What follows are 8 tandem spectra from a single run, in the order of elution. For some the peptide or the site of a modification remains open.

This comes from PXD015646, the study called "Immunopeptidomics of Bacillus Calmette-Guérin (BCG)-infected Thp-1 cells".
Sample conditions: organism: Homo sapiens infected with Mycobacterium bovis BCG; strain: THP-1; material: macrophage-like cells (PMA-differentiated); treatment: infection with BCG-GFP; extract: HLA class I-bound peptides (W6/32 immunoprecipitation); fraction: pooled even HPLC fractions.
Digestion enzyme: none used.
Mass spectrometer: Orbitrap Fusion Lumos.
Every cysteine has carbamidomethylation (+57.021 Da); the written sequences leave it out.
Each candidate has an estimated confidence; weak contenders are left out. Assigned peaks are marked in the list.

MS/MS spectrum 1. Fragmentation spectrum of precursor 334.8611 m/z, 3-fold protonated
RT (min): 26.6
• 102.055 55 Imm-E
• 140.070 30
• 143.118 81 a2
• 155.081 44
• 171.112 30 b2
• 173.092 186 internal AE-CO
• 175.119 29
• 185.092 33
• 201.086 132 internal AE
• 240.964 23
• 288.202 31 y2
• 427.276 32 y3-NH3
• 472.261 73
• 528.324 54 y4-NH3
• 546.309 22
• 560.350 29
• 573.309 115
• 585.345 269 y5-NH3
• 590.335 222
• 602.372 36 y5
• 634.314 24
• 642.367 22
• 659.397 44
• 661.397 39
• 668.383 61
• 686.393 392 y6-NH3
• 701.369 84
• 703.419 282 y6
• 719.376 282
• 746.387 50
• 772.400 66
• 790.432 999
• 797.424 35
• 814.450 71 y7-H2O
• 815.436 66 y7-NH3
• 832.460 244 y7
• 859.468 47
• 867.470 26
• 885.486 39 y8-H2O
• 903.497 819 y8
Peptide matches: {"VAETGTRRL": "98%"}
Elemental formula: C41H75N15O14

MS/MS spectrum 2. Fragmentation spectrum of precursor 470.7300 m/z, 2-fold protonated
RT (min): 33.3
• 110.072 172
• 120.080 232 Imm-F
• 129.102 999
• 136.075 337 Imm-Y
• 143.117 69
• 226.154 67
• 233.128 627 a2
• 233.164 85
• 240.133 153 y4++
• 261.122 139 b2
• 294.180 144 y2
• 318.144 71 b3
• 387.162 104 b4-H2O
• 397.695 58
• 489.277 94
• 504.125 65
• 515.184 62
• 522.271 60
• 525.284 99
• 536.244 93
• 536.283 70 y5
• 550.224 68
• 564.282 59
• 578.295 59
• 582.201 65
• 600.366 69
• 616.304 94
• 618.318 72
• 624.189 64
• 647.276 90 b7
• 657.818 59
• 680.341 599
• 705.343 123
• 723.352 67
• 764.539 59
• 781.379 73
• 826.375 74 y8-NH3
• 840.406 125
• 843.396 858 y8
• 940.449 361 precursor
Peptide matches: {"PYGSGGQKF": "95%"}
Elemental formula: C43H61N11O13

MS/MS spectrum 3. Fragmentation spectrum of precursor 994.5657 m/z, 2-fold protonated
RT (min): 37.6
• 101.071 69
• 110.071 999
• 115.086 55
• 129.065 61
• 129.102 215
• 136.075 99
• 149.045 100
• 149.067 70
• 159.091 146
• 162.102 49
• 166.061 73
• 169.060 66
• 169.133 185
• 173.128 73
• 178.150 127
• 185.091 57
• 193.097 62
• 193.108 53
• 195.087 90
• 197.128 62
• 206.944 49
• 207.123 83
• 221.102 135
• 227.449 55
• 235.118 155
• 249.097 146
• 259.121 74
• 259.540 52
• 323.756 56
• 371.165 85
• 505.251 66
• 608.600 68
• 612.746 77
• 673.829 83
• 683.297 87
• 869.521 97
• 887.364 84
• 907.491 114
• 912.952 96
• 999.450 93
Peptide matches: none found

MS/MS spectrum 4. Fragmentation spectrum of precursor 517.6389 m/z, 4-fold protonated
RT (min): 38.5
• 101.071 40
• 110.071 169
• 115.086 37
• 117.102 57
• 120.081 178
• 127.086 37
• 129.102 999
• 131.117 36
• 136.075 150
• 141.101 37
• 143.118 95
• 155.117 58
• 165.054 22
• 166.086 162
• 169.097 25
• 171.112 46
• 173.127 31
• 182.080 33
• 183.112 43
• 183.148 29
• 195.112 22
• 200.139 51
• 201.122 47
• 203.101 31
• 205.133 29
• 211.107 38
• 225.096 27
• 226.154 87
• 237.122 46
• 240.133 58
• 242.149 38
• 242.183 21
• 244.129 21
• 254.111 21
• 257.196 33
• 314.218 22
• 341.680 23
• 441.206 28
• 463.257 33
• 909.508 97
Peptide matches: unknown

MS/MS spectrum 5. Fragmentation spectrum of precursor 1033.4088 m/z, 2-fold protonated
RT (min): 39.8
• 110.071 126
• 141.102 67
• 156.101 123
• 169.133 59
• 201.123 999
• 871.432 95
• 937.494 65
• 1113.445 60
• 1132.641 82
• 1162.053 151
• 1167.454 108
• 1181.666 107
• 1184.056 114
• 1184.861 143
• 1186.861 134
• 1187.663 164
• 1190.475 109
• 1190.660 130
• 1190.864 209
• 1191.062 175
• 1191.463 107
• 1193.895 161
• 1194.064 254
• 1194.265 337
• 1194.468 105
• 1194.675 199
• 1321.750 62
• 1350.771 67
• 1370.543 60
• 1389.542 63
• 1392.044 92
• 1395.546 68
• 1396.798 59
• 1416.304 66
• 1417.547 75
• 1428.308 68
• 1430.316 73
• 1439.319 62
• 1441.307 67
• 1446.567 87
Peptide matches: unknown

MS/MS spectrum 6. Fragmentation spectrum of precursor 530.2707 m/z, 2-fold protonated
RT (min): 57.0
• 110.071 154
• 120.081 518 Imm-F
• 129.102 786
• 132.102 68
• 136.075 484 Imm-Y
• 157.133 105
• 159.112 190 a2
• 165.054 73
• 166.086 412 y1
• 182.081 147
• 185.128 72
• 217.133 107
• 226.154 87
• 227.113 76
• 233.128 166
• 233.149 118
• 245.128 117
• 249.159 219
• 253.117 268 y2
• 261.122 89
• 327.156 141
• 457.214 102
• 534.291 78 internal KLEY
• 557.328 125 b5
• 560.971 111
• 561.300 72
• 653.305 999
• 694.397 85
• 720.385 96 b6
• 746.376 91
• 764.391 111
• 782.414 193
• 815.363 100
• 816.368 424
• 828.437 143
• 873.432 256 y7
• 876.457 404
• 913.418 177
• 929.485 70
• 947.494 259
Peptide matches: {"SVKLEYSSF": "95%"}
Elemental formula: C49H74N10O16

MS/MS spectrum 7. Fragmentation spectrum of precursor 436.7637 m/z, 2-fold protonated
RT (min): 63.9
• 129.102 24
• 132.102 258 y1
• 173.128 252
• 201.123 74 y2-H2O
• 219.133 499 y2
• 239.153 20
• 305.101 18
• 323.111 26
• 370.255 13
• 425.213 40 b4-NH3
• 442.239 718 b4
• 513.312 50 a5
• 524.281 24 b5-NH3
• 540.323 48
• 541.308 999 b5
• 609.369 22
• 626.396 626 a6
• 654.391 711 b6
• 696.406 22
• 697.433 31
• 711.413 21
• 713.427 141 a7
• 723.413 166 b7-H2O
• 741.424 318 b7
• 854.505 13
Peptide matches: {"RLGDVISI": "90%"}
Elemental formula: C38H69N11O12

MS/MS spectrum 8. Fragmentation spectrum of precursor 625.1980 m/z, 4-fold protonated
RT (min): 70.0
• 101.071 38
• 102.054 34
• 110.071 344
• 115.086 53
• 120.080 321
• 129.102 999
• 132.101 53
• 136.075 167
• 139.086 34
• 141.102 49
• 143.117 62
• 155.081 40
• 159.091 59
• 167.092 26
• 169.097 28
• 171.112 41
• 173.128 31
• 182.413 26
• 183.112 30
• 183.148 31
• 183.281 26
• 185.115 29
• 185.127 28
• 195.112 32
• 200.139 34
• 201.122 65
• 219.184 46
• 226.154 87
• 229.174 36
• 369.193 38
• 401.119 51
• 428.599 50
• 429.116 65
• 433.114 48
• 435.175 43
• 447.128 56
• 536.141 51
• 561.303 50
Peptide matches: no confident match